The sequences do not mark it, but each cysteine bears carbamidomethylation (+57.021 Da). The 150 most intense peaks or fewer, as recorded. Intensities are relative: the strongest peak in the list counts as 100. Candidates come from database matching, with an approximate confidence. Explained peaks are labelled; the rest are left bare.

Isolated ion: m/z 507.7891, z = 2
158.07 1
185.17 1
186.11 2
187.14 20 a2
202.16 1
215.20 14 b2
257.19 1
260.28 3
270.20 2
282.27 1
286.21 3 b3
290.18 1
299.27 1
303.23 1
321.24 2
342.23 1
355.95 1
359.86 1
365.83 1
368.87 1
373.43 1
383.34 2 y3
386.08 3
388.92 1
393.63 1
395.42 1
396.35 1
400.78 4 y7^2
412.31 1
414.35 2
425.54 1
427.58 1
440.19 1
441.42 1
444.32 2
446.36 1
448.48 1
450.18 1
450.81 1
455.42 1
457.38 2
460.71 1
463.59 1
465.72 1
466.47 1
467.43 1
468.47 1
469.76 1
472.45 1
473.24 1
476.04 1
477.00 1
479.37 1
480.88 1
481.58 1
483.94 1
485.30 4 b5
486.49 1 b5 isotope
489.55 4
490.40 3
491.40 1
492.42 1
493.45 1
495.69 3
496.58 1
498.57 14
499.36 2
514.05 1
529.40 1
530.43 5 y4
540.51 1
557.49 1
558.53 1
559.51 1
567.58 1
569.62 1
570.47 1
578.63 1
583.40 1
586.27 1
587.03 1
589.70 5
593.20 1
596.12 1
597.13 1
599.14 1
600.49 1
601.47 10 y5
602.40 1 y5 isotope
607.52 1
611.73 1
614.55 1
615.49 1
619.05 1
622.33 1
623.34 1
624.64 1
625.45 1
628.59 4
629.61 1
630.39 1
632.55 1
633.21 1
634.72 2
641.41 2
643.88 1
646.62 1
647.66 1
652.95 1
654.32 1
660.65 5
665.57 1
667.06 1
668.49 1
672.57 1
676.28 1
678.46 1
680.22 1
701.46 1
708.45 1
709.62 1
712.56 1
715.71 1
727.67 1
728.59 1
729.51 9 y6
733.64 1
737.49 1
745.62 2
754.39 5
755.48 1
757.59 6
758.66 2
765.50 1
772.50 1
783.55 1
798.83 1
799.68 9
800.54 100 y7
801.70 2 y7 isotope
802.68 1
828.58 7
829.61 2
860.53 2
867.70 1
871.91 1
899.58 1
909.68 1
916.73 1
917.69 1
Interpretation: TIAQAFLDK[Label:13C(6)15N(2)] [99%]
Calculated monoisotopic mass: 1013.5637 Da
Bond coverage: 5 of 8
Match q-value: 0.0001
Protein: S-ribosylhomocysteine lyase (luxS, A6QIX8)
Position in protein: 136-144
Taxon: Staphylococcus aureus
Measured neutral mass: 1013.564 Da

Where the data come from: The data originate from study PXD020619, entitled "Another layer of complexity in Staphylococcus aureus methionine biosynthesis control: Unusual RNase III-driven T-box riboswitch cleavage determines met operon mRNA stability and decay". Species of origin: Staphylococcus aureus subsp. aureus str. Newman. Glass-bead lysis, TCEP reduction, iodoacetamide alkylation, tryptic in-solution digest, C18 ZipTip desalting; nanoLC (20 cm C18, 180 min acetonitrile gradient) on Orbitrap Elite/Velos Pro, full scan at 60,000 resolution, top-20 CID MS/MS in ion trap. The peptides result from digestion with trypsin. Fragmented using CID. Fragment tolerance: 0.5 m/z.